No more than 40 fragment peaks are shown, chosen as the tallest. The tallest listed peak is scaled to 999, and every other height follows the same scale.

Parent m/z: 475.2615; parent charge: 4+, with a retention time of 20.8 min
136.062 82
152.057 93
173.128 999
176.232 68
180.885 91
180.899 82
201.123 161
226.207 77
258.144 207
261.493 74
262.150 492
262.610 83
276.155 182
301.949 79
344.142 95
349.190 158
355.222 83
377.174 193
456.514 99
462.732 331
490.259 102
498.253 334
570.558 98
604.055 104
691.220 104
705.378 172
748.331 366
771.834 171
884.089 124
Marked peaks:
262.150 → y2 +SR
377.174 → y3 +D
490.259 → y4 +I
705.378 → y6 +SK
462.732 → b9(2+)
498.253 → b10(2+) +A
Possible identities:
1. SGVRSTHQAAVVSKIDSR - fairly high
Modifications: none; Elemental formula: C78H136N28O27; Calculated monoisotopic mass: 1897.0130 Da; Precursor mass error: +2.1 ppm; Bonds covered: 6 of 17; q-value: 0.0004; Neutral mass: 1897.017 Da; Order not shown by the fragments: S1-A9, S13-K14, S17-R18

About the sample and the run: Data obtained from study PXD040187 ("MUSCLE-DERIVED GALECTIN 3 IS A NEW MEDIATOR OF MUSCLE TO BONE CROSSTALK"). Sample from Mus musculus. Cell proteins acetone-precipitated, dissolved in urea, trypsin-digested, reduced with DTT, alkylated with IAA, C18 cleanup; C18 Hypersil Gold 90 min gradient; Q Exactive DDA top7, CID with ion-trap fragment spectra; spectral counting. Peptides were produced with trypsin as the protease. MS/MS acquired on Q Exactive.